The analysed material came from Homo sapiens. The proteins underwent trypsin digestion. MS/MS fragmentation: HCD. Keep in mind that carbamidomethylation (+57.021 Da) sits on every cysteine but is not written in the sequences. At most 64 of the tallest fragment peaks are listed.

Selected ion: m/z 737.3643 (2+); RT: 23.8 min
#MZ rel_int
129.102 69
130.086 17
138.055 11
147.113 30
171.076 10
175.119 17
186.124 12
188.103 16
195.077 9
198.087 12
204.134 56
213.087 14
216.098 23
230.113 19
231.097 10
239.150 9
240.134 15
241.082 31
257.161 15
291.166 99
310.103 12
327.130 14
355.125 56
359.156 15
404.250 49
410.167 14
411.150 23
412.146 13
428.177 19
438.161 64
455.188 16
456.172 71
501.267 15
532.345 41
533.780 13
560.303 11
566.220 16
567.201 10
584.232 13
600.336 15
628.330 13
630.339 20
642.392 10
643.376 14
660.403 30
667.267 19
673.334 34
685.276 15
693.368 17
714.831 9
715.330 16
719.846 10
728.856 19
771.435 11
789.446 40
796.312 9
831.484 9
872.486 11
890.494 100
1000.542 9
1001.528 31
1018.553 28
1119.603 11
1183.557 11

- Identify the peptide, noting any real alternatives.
  * (-17.03)-QENTQTEQKLSGK - 99%

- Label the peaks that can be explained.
  129.10 → y1-H2O+
130.09 → y1-NH3+
147.11 → y1+
186.12 → y2-H2O+
188.10 → internal-NT-CO
198.09 → internal-NT-H2O
204.13 → y2+
213.09 → a2+
216.10 → internal-NT
230.11 → internal-TQ
231.10 → internal-TE
241.08 → b2+
257.16 → internal-QK
291.17 → y3+
327.13 → a3+
355.13 → b3+
359.16 → internal-QTE
404.25 → y4+
428.18 → a4+
438.16 → b4-H2O+
456.17 → b4+
501.27 → y9-NH3++
532.35 → y5+
560.30 → y10++
566.22 → b5-H2O+
567.20 → b5-NH3+
584.23 → b5+
642.39 → y6-H2O+
643.38 → y6-NH3+
660.40 → y6+
667.27 → b6-H2O+
673.33 → y12-NH3++
685.28 → b6+
728.86 → parent-NH3++
771.44 → y7-H2O+
789.45 → y7+
796.31 → b7-H2O+
872.49 → y8-H2O+
890.49 → y8+
1000.54 → y9-H2O+
1001.53 → y9-NH3+
1018.55 → y9+
1119.60 → y10+
1183.56 → b10+

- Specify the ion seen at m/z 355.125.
  Ion b3+ is the peak at m/z 355.125: the first 3 residues (QEN), charge 1+.

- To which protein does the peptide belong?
  Kinesin-1 heavy chain (KIF5B, P33176), residues 214 to 226.

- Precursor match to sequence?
  The theoretical m/z is 737.3626, which gives an error of +2.3 ppm.

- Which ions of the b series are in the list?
  b2, b3, b4, b5, b6 and b10.